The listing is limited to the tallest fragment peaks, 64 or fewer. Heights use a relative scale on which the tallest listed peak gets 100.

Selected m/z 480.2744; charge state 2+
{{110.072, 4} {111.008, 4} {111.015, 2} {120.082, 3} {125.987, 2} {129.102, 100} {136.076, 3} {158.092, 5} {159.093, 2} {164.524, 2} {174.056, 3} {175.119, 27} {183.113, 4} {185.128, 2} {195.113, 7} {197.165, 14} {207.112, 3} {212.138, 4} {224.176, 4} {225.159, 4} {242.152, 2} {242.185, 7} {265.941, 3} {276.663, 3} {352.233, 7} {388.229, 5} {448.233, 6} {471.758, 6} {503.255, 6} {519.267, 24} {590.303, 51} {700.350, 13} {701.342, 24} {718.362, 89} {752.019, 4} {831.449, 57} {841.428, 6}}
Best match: KLQAASWR
Estimated confidence: firm, 99%
Modifications: none; Elemental formula: C43H70N14O11; Share of listed intensity explained: 65%; From protein: Starch-binding domain-containing protein 1 (STBD1, O95210); Residues: 92-99; Protein's organism: Homo sapiens; Neutral mass: 958.534 Da
Explained peaks: 175.119 [y1]; 448.233 [y3]; 519.267 [y4]; 590.303 [y5]; 718.362 [y6]; 831.449 [y7]; 242.185 [b2]; 158.092 [y1-NH3]; 700.350 [y6-H2O]; 701.342 [y6-NH3]; 224.176 [b2-H2O]; 225.159 [b2-NH3]; 352.233 [b3-H2O]; 212.138 [b4-H2O^2]; 471.758 [parent-NH3^2]; 242.152 [internal LQ]; 159.093 [imm(W)]

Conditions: Biological source: Homo sapiens. Fragmentation technique: HCD.